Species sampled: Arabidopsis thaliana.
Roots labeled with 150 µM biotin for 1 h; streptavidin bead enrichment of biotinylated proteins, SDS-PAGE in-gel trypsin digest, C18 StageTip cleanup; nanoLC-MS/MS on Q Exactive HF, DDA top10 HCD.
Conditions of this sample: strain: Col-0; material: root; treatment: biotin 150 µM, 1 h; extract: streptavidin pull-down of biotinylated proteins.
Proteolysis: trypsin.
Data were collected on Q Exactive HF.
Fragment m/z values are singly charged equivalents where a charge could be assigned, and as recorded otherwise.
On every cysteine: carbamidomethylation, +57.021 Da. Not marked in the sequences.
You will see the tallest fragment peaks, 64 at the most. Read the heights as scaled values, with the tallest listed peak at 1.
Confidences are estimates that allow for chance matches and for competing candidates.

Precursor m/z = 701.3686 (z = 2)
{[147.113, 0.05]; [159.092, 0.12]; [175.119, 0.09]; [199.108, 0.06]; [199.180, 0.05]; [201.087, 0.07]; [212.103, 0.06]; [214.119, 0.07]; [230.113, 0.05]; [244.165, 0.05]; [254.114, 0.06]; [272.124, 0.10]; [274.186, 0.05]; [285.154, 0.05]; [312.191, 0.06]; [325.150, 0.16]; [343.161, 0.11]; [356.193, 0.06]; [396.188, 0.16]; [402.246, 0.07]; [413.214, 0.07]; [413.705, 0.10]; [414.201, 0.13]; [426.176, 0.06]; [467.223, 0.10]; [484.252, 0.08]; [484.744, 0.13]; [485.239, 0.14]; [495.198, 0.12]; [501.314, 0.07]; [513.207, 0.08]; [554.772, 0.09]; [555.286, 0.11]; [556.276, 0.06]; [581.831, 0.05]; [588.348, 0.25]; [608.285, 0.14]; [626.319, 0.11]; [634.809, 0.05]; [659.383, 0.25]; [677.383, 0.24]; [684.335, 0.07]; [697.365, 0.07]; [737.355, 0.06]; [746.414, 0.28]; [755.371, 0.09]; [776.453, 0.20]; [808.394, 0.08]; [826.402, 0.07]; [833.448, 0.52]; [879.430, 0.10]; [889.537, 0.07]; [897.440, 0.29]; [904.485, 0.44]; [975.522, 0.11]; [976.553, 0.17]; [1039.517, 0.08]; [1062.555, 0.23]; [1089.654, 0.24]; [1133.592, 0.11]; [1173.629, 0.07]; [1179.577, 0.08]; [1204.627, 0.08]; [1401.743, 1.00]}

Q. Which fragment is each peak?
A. {"y1 +K": 147.113, "y6": 677.383, "y7 +V": 776.453, "y8 +L": 889.537, "y9 +S": 976.553, "y10^2 +W": 581.831, "b3 +(-17.03)-QQW": 426.176, "b4 +S": 513.207, "y6-H2O": 659.383, "b4-H2O": 495.198, "b5-H2O": 608.285, "a2": 212.103, "precursor": 1401.743, "imm(W)": 159.092}

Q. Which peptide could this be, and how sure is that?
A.
1) (-17.03)-QQWSLVSVESKK [confident, 99%]

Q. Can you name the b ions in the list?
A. b3 and b4.

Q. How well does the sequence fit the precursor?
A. Since the calculated m/z is 701.3723, the error works out to -5.2 ppm.

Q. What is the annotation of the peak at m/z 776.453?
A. Ion: y7. m/z: 776.453. Corresponds to the last 7 residues (VSVESKK), charge 1+.

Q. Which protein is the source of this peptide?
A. Probable transcription factor At1g61730 (At1g61730, Q9SYA9), residues 323 to 334; it is shared, with other genes numbering 3.